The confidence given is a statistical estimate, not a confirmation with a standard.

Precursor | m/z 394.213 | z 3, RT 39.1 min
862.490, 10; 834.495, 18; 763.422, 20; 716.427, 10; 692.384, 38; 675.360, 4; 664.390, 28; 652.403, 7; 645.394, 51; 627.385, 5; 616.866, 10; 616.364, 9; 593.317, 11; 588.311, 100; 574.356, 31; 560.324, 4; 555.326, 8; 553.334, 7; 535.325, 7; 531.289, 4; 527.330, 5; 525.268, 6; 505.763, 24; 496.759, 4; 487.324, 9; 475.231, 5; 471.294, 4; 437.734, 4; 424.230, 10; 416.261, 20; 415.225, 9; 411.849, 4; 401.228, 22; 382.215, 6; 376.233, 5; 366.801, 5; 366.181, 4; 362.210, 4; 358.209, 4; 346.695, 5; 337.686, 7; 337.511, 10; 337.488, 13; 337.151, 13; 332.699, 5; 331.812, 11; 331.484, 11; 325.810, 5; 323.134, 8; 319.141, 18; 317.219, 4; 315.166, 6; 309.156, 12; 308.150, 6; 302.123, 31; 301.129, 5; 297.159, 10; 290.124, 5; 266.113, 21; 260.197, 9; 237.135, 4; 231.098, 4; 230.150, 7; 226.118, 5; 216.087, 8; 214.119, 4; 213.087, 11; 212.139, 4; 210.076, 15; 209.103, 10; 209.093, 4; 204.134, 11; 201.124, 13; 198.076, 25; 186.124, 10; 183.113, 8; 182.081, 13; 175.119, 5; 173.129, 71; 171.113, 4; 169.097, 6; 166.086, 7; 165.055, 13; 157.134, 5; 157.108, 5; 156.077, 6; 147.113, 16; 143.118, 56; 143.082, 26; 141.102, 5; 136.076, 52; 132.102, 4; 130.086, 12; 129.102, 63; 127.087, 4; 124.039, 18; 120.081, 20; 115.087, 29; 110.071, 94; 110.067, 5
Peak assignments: 182.081 y1 +Y; 319.141 y2 +H; 475.231 y4 +GV; 588.311 y5 +L; 505.763 y8++ +HRE; 337.511 y8+++; 171.113 b2 +GI; 593.317 b5 +HRE; 297.159 b5++; 763.422 b7 +LG; 382.215 b7++; 862.490 b8 +V; 301.129 y2-H2O; 496.759 y8-H2O++; 143.118 a2; 834.495 a8; 110.071 imm. H; 136.076 imm. Y
Top hit: GIHRELGVHY (confident)
PTMs: none
Chemical formula: C53H81N17O14
Bonds covered: 6 of 9
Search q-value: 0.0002
Source protein: Arf-GAP with SH3 domain, ANK repeat and PH domain-containing protein 2 (ASAP2, O43150)
Organism: Homo sapiens

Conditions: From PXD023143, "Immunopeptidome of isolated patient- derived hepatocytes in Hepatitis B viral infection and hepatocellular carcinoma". This one is from Homo sapiens. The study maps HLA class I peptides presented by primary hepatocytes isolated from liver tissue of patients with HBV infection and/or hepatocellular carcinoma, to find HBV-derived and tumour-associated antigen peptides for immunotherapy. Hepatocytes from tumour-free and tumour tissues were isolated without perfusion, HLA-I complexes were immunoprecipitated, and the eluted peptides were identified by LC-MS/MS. Sample details: extract: HLA-I bound peptides (immunoprecipitation). These are peptides measured without any protease digest. Data were collected with HCD fragmentation on Orbitrap Fusion Lumos.